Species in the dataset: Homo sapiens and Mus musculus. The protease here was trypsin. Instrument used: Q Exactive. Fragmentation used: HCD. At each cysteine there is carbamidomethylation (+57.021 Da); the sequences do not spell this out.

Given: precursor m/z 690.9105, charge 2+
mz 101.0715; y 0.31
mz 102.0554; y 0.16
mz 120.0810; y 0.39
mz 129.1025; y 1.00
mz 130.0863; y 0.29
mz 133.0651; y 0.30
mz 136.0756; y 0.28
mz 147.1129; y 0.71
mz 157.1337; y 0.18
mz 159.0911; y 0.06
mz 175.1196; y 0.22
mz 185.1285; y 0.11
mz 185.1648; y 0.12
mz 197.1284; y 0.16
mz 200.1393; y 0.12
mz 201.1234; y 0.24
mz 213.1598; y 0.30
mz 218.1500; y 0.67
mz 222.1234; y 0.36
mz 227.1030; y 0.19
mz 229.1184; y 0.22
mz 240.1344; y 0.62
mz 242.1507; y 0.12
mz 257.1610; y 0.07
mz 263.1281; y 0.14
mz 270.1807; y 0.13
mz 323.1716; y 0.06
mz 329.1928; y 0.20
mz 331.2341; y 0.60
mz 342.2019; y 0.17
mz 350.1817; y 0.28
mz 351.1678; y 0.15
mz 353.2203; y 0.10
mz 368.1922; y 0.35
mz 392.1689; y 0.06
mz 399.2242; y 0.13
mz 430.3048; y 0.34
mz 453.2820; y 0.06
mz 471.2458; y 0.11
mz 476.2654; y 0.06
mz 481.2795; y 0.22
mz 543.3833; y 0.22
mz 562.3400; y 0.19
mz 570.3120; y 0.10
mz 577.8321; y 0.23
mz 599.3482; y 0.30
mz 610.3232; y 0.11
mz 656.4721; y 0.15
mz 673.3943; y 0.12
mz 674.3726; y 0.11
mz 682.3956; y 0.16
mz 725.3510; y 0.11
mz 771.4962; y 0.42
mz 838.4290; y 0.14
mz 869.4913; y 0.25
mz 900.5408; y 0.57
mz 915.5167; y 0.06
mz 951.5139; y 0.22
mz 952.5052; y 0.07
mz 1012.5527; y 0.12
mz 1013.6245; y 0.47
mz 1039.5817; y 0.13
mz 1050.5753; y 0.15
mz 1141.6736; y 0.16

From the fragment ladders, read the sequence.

Neutral mass 1379.806 Da (precursor m/z 690.9105, 2+).

y series, read from the C-terminus, starting from water plus a proton (19.018):
y1 147.1129: +128.0951 = K
y2 218.1500: +71.0371 = A
y3 331.2341: +113.0841 = L/I
y4 430.3048: +99.0707 = V
y5 543.3833: +113.0785 = L/I
y6 656.4721: +113.0888 = L/I
y7 771.4962: +115.0241 = D
y8 900.5408: +129.0446 = E
y9 1013.6245: +113.0837 = L/I
y10 1141.6736: +128.0491 = Q
Subtract the last y ion from the whole peptide (MH+): 239.14 = a gap, left open

b-ion series, N-terminus onward, starting at 1.007 (a proton):
b? 240.1344: +239.1271 = a gap, left open
b? 368.1922: +128.0578 = Q
b? 481.2795: +113.0873 = L/I
b? 610.3232: +129.0437 = E
b? 725.3510: +115.0278 = D
b? 838.4290: +113.0780 = L/I
b? 951.5139: +113.0849 = L/I
b? 1050.5753: +99.0614 = V
Whole peptide (MH+, less water) minus the last b ion: 312.23 = a gap, left open

Combined: [239.1271]QLEDLLVLAK. These steps give only the mass of each gap. Each L may be isoleucine.

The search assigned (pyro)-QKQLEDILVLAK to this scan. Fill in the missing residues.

- (pyro)-QK: calculated 239.127, observed 239.1271
Total: 1379.802 Da calculated, 1379.806 Da from the precursor.

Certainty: almost certain
What each peak is:
y(1) 147.1129
y(2) 218.1500
y(3) 331.2341
y(4) 430.3048
y(5) 543.3833
y(6) 656.4721
y(7) 771.4962
y(8) 900.5408
y(9) 1013.6245
y(10) 1141.6736
b(2) 240.1344
b(3) 368.1922
b(4) 481.2795
b(5) 610.3232
b(6) 725.3510
b(7) 838.4290
b(8) 951.5139
b(8)^2+ 476.2654
b(9) 1050.5753
y(1)-H2O 129.1025
y(1)-NH3 130.0863
y(2)-H2O 200.1393
y(2)-NH3 201.1234
y(10)-H2O^2+ 562.3400
b(2)-H2O 222.1234
b(3)-H2O 350.1817
b(3)-NH3 351.1678
a(4) 453.2820
prec-NH3^2+ 682.3956
internal-LA-CO 157.1337
internal-LA 185.1285
internal-LV-CO 185.1648
internal-LV 213.1598
internal-DI 229.1184
internal-QL 242.1507
internal-KQ 257.1610
internal-DIL 342.2019
internal-LEDI 471.2458
imm Q 101.0715
imm E 102.0554